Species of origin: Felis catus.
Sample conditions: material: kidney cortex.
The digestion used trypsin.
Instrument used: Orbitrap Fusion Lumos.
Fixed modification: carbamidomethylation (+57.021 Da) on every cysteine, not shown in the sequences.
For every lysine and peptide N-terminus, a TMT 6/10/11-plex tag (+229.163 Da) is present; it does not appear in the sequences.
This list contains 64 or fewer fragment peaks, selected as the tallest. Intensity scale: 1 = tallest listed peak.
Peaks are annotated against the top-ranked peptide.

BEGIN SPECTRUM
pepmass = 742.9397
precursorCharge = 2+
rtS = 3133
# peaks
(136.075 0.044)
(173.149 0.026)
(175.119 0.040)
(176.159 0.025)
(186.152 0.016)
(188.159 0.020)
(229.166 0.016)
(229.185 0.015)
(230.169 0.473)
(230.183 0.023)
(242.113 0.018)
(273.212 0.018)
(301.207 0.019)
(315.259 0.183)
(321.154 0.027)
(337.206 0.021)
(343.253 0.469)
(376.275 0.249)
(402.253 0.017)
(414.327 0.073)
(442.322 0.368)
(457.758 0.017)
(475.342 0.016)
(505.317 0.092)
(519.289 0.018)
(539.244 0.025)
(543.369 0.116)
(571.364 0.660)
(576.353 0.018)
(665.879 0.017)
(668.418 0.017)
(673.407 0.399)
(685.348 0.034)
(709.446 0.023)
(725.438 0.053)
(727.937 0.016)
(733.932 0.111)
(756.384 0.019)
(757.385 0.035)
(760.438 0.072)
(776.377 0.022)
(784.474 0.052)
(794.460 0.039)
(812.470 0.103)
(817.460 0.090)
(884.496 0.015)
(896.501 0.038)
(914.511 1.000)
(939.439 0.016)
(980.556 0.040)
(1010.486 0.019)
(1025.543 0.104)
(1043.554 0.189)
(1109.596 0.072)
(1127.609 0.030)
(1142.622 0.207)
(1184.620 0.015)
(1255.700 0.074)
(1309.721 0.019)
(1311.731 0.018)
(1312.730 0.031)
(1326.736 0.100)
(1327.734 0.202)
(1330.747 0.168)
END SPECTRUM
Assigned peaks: 376.28 is y1, 505.32 is y2, 576.35 is y3, 673.41 is y4, 760.44 is y5, 817.46 is y6, 914.51 is y7, 457.76 is y7²⁺, 1043.55 is y8, 1142.62 is y9, 343.25 is b1, 442.32 is b2, 571.36 is b3, 668.42 is b4, 725.44 is b5, 812.47 is b6, 980.56 is b8, 1109.60 is b9, 896.50 is y7-H2O, 1025.54 is y8-H2O, 794.46 is b6-H2O, 315.26 is a1, 414.33 is a2, 543.37 is a3, 784.47 is a6, 733.93 is prec-H2O²⁺, 242.11 is PGS internal, 539.24 is PGSPAE internal, 230.17 is intact tag
Plausible peptides:
1. LVEPGSPAEK | 99%
Modifications: only the fixed ones | Calculated monoisotopic mass: 1483.8652 Da | Error: -0.2 ppm | Share of listed intensity explained: 81% | Backbone bonds with an ion: 9 of 9 | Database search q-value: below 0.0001 | Protein: Na(+)/H(+) exchange regulatory cofactor NHE-RF (SLC9A3R1, A0ABI8AF27) | Stretches of unproven order: none